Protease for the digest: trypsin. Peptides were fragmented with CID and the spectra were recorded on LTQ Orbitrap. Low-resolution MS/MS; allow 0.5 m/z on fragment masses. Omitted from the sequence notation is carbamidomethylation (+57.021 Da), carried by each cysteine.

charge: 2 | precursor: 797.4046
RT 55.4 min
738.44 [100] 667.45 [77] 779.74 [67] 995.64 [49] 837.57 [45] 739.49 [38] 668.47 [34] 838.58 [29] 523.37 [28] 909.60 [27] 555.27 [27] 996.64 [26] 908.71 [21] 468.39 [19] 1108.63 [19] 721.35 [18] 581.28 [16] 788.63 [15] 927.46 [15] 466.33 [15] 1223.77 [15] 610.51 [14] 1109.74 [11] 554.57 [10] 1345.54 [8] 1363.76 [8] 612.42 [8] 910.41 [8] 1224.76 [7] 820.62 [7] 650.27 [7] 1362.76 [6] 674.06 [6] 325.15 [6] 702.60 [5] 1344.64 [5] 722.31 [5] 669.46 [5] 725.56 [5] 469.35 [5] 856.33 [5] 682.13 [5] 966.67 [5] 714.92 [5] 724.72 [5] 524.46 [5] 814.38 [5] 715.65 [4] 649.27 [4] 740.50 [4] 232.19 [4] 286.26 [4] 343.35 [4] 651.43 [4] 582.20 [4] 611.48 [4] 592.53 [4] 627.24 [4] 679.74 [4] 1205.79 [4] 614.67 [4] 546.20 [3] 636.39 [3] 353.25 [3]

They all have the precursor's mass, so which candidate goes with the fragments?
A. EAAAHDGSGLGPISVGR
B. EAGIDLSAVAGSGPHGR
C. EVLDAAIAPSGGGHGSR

Candidate B: EAGIDLSAVAGSGPHGR. Matching the b and y ions to the spectrum gives 7 for A, 17 for B and 2 for C.

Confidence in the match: confident
Matched peaks: [(232.19, "y2"), (343.35, "a4"), (353.25, "b4-H2O"), (466.33, "y4"), (468.39, "b5-H2O"), (523.37, "y5"), (524.46, "y5 13C"), (555.27, "y12 2+"), (581.28, "b6-H2O"), (582.20, "b6-H2O 13C"), (610.51, "y6"), (611.48, "y6 13C"), (612.42, "y13 2+"), (667.45, "y7"), (668.47, "y7 13C"), (738.44, "y8"), (739.49, "y8 13C"), (788.63, "p-H2O 2+"), (837.57, "y9"), (908.71, "y10"), (909.60, "b10-H2O"), (910.41, "b10-H2O 13C"), (927.46, "b10"), (966.67, "b11-H2O"), (995.64, "y11"), (996.64, "y11 13C"), (1108.63, "y12"), (1109.74, "y12 13C"), (1205.79, "y13-H2O"), (1223.77, "y13"), (1224.76, "y13 13C"), (1362.76, "b15")]